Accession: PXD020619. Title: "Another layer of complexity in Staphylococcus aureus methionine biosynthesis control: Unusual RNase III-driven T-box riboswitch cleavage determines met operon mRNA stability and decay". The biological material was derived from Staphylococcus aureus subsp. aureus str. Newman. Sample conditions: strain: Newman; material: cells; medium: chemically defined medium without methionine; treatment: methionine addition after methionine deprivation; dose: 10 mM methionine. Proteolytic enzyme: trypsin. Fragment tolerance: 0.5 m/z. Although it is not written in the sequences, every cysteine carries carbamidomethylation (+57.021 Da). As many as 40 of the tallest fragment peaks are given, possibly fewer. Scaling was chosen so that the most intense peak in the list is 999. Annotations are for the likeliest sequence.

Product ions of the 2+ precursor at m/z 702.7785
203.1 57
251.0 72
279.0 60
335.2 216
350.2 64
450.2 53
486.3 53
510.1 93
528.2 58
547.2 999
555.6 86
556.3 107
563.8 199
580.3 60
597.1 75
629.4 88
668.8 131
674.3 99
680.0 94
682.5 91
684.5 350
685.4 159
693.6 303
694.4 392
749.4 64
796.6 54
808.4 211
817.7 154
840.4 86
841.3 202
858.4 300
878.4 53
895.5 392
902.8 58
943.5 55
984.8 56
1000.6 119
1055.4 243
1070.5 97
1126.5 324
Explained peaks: 279.0: b2; 335.2: y2; 350.2: b3; 450.2: y3; 510.1: b4; 528.2: y8++; 547.2: y4; 563.8: y9++; 580.3: b5-NH3; 629.4: y10++; 693.6: prec-H2O++; 694.4: y5; 808.4: y6; 840.4: b7-H2O; 841.3: b7-NH3; 858.4: b7; 878.4: y7-NH3; 895.5: y7; 1055.4: y8; 1070.5: b9; 1126.5: y9
Leading candidate: FMACSNFPDCR
Match probability: 0.99
Mods: only the fixed ones
Theoretical neutral mass: 1403.5421 Da
Observed mass: 1403.542 Da
Order taken from the database: C10-R11